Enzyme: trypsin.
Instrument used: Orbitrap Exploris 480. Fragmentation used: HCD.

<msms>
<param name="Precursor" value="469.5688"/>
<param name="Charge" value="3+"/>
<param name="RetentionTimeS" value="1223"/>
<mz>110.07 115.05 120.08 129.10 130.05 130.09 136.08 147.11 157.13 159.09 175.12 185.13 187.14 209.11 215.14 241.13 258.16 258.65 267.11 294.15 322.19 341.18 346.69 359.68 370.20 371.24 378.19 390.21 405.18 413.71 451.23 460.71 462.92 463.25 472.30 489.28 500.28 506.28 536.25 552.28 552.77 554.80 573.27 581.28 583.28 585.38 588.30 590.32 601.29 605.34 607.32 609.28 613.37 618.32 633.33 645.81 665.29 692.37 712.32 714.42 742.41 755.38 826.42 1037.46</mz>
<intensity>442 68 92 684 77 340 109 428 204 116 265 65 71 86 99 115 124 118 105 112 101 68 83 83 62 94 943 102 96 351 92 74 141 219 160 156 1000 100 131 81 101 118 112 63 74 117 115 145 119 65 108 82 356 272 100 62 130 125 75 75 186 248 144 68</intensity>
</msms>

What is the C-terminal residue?
K (lysine).

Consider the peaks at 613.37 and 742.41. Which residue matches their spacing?
The observed gap, 129.04, agrees with the residue mass of glutamate (E), 129.04.

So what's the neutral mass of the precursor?
(m/z − 1.00728) × 3 = 1405.685 Da.

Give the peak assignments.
{"y1 +K": 147.11, "y2 +M(+15.99)": 294.15, "y4 +NQ": 536.25, "y5 +E": 665.29, "b2 +TR": 258.16, "b3 +L": 371.24, "b4 +E": 500.28, "b5 +L": 613.37, "b6 +E": 742.41, "y1-H2O": 129.10, "y1-NH3": 130.09, "y3-NH3": 405.18, "y5-CH4SO": 601.29, "b2-NH3": 241.13}

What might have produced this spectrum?
TRLELEENQM(+15.99)K
How sure: 99%
Competing matches: none
Likely interfering peptide: LAHEVGWK (2+, m/z 470.25): b2 185.13, y3 390.21, y4 489.28, b6 607.32, y5 618.32, y6 755.38, y7 826.42